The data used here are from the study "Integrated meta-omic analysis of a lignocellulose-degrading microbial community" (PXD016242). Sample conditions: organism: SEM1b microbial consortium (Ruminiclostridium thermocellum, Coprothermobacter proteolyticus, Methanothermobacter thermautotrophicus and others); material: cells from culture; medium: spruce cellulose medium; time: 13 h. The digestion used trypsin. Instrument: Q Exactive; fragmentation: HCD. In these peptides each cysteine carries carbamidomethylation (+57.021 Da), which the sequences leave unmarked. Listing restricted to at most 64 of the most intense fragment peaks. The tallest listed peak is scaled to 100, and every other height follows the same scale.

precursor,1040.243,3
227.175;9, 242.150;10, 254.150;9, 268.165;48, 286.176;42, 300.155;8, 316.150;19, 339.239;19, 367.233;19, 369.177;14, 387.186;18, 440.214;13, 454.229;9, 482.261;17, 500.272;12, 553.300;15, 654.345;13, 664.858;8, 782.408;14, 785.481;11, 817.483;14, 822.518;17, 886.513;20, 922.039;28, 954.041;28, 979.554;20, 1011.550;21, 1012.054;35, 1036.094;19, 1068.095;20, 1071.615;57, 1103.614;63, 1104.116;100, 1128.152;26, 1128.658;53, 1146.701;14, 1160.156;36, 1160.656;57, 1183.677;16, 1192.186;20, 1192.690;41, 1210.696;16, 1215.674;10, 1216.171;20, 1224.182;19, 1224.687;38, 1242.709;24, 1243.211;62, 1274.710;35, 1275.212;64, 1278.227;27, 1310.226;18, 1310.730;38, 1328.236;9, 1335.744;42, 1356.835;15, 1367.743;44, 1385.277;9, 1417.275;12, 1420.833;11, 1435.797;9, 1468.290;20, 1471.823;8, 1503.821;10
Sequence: IATVDATQIALDCIGRPIPNIPIM(ox)GALIR
Confidence: 99%
Calculated monoisotopic mass: 3117.7042 Da
Intensity explained: 90%
Bond coverage: 14 of 28
Organism: Coprothermobacter proteolyticus
Precursor neutral mass: 3117.707 Da
Residues whose order the peaks leave open: I1-T3, C13-I14, G15-R16, P17-I18, P19-I21, P22-R29
Annotation:
227.175;9 "unknown", 242.150;10 "GAL internal", 254.150;9 "unknown", 268.165;48 "b3-H2O", 286.176;42 "b3", 300.155;8 "ALD internal", 316.150;19 "TVD internal", 339.239;19 "unknown", 367.233;19 "b4-H2O", 369.177;14 "unknown", 387.186;18 "ATVD internal", 440.214;13 "unknown", 454.229;9 "unknown", 482.261;17 "b5-H2O", 500.272;12 "b5", 553.300;15 "b6-H2O", 654.345;13 "b7-H2O", 664.858;8 "unknown", 782.408;14 "b8-H2O", 785.481;11 "y15-CH4SO(2+)", 817.483;14 "y15(2+)", 822.518;17 "y8-CH4SO", 886.513;20 "y8", 922.039;28 "y17-CH4SO(2+)", 954.041;28 "y17(2+)", 979.554;20 "y18-CH4SO(2+)", 1011.550;21 "y18(2+)", 1012.054;35 "y18(2+) iso1", 1036.094;19 "y19-CH4SO(2+)", 1068.095;20 "y19(2+)", 1071.615;57 "y20-CH4SO(2+)", 1103.614;63 "y20(2+)", 1104.116;100 "y20(2+) iso1", 1128.152;26 "y21-CH4SO(2+)", 1128.658;53 "y21-CH4SO(2+) iso1", 1146.701;14 "y11-CH4SO", 1160.156;36 "y21(2+)", 1160.656;57 "y21(2+) iso1", 1183.677;16 "unknown", 1192.186;20 "y22-CH4SO(2+)", 1192.690;41 "y22-CH4SO(2+) iso1", 1210.696;16 "y11", 1215.674;10 "y22-NH3(2+)", 1216.171;20 "y22-NH3(2+) iso1", 1224.182;19 "y22(2+)", 1224.687;38 "y22(2+) iso1", 1242.709;24 "y23-CH4SO(2+)", 1243.211;62 "y23-CH4SO(2+) iso1", 1274.710;35 "y23(2+)", 1275.212;64 "y23(2+) iso1", 1278.227;27 "y24-CH4SO(2+)", 1310.226;18 "y24(2+)", 1310.730;38 "y24(2+) iso1", 1328.236;9 "unknown", 1335.744;42 "y25-CH4SO(2+)", 1356.835;15 "y13-CH4SO", 1367.743;44 "y25(2+)", 1385.277;9 "y26-CH4SO(2+)", 1417.275;12 "y26(2+)", 1420.833;11 "y13", 1435.797;9 "unknown", 1468.290;20 "unknown", 1471.823;8 "unknown", 1503.821;10 "unknown"